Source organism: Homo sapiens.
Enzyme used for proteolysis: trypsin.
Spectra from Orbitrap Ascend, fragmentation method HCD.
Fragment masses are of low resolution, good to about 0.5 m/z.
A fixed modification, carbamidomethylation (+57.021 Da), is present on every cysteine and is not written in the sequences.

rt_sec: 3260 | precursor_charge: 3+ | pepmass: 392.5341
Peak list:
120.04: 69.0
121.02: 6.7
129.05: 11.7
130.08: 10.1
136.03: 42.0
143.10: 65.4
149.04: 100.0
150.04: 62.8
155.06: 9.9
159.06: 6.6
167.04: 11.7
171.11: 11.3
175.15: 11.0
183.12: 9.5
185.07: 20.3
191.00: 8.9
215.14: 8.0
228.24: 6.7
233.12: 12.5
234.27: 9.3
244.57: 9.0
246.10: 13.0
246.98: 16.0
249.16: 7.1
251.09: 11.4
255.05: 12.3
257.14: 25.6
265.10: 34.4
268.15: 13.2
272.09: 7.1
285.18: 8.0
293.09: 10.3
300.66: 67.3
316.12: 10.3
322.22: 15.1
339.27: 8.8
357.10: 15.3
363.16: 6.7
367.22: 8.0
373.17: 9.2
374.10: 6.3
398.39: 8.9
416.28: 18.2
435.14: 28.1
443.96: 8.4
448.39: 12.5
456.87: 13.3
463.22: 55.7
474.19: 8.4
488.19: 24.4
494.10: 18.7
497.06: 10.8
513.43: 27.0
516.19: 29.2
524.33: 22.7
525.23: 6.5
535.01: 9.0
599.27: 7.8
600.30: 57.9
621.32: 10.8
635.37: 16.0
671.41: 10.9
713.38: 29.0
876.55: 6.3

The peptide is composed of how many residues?
The peptide has 9 residues.

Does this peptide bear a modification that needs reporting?
Yes, it has a heavy SILAC label on R9.

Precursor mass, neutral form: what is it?
Multiplying (m/z − 1.00728) by 3 gives a neutral mass of 1174.580 Da.

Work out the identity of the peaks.
imm F (120.04) | imm Y (136.03) | a2+ (143.10) | y2++ (159.06) | b2+ (171.11) | y1+ (185.07) | a3+ (272.09) | y4++ (300.66) | y2+ (316.12) | y5++ or b6++ (357.10) | y3+ or b4+ (463.22) | y4+ (600.30) | y5+ or b6+ (713.38) | y6+ (876.55)

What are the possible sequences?
GLEYLHFMR(+10) [high, 99%]

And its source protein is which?
Serine/threonine-protein kinase 3 (STK3, Q13188), residues 133 to 141; the same sequence is also encoded elsewhere (other genes: 1).

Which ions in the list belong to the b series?
b2.

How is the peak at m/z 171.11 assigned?
The peak at m/z 171.11 comes from b2+, that is, the first 2 residues (GL), charge 1+.

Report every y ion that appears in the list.
y1, y2, y4 and y6.